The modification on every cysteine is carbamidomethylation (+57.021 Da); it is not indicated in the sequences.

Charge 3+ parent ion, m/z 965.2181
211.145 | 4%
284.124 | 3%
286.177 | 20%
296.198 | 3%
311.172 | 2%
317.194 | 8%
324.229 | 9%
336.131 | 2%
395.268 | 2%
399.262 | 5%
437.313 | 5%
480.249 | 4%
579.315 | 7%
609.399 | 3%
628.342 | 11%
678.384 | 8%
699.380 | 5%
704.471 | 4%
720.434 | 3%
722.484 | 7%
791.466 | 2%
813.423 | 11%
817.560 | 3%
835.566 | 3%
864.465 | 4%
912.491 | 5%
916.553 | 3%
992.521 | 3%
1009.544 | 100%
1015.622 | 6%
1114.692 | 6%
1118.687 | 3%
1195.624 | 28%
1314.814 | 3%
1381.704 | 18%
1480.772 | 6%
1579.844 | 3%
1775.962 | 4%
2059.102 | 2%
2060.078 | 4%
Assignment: SVVLPLLLPDAPVVVWWPVNAPVDAAR 99%
Mods: none; Chemical formula: C139H217N33O34; Measured neutral mass: 2892.632 Da; Peptide ends: one end was not made by the enzyme
Annotation: 211.145: internal LP | 284.124: internal PDA | 286.177: b3 | 296.198: internal PVV | 311.172: internal PVN | 317.194: y3 | 324.229: internal LPL | 395.268: internal PVVV | 399.262: b4 | 437.313: internal LPLL | 480.249: internal PDAPV | 579.315: internal PDAPVV | 609.399: b6 | 628.342: y6 | 699.380: y7 | 704.471: b7-H2O | 722.484: b7 | 813.423: y8 | 817.560: b8-H2O | 835.566: b8 | 912.491: y9 | 992.521: y10-NH3 | 1009.544: y10 | 1118.687: b11 | 1195.624: y11 | 1314.814: b13 | 1381.704: y12 | 1480.772: y13 | 1579.844: y14 | 1775.962: y16

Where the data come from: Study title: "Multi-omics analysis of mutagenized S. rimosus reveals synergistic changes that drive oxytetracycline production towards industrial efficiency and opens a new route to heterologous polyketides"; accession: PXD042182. Sample origin: Streptomyces rimosus subsp. rimosus. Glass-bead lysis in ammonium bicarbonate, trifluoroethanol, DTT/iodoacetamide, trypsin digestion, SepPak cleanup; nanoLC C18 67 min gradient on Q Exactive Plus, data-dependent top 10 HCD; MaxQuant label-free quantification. Sample details: material: cells. Protein digestion was performed with trypsin. Where isotope peaks gave a fragment's charge, it was converted to its singly charged m/z.